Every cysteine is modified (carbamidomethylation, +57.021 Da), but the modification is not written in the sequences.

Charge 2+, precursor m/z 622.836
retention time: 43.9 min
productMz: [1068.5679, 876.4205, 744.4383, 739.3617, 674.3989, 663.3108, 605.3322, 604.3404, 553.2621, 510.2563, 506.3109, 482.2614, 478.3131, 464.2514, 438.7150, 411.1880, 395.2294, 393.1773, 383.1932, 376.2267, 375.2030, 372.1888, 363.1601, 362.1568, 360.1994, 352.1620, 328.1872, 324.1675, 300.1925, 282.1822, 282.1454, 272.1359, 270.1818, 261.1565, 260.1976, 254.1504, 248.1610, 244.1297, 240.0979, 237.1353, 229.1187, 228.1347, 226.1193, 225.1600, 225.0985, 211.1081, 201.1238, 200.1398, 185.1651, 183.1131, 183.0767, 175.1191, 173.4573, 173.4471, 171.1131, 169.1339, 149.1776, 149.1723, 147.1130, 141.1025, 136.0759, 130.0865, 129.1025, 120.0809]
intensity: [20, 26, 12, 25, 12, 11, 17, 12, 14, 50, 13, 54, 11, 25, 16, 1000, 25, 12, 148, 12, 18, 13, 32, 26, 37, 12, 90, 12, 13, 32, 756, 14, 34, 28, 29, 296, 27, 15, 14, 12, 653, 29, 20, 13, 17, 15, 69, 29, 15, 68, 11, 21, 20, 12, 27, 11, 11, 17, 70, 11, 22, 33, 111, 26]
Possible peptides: {"IGVVHSVYENK": "90%"}
Chemical formula: C56H89N15O17 | Intensity explained: 11% | Protein: Methyltransferase, YaeB family (virR, D5RDS0) | Taxon: Fusobacterium nucleatum | Precursor neutral mass: 1243.657 Da | Residues the ladder does not order: I1-G2, S6-V7, Y8-E9
Peak identities: y_1 (147.1130), y_2 (261.1565), y_4 (553.2621), y_6 (739.3617), y_7 (876.4205), y_7(2+) (438.7150), b_2 (171.1131), b_3 (270.1818), b_5 (506.3109), y_1-H2O (129.1025), y_1-NH3 (130.0865), y_2-NH3 (244.1297), y_3-H2O (372.1888), b_7-H2O (674.3989), a_5 (478.3131), imm. Y (136.0759)

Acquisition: Sample source (organism): Fusobacterium nucleatum subsp. nucleatum ATCC 23726. The sample: strain: ATCC 23726; material: cells; genome: NZ_CP028109.1. Digest: trypsin. The instrument in this experiment was Orbitrap Fusion; ions were fragmented by HCD.